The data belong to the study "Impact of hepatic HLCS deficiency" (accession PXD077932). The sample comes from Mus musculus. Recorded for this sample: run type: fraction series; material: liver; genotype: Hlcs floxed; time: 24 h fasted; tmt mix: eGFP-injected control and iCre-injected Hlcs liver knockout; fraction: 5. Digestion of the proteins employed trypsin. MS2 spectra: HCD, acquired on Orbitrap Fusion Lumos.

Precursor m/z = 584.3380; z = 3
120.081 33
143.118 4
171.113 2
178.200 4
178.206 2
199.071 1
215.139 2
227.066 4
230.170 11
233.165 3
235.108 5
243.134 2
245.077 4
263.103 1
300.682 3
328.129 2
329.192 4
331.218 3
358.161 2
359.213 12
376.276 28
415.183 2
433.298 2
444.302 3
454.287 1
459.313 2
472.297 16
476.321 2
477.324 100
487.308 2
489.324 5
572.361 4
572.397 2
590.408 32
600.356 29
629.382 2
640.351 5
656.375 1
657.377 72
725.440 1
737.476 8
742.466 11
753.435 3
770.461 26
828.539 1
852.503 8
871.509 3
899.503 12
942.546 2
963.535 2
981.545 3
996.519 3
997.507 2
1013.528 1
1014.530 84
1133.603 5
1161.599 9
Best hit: [TMT6plex]-ELQGLEDFITK[TMT6plex], 0.99
PTMs: a TMT 6/10/11-plex tag on the N-terminus and a TMT 6/10/11-plex tag on K11
Monoisotopic mass: 1749.9918 Da
Explained intensity: 93%
Cleavages seen: 10 of 10
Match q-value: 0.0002
Stretches of unproven order: none
Peaks accounted for: 376.276 -> y1, 477.324 -> y2, 590.408 -> y3, 737.476 -> y4, 852.503 -> y5, 981.545 -> y6, 359.213 -> b1, 472.297 -> b2, 600.356 -> b3, 657.377 -> b4, 770.461 -> b5, 899.503 -> b6, 1014.530 -> b7, 1161.599 -> b8, 459.313 -> y2-H2O, 572.397 -> y3-H2O, 963.535 -> y6-H2O, 454.287 -> b2-H2O, 753.435 -> b5-NH3, 996.519 -> b7-H2O, 997.507 -> b7-NH3, 331.218 -> a1, 444.302 -> a2, 572.361 -> a3, 629.382 -> a4, 742.466 -> a5, 871.509 -> a6, 1133.603 -> a8, 143.118 -> int GL-CO, 171.113 -> int GL, 215.139 -> int IT, 227.066 -> int ED-H2O, 235.108 -> int DF-CO, 243.134 -> int LE, 245.077 -> int ED, 263.103 -> int DF, 358.161 -> int LED, 415.183 -> int GLED, 120.081 -> Imm-F, 230.170 -> cleaved tag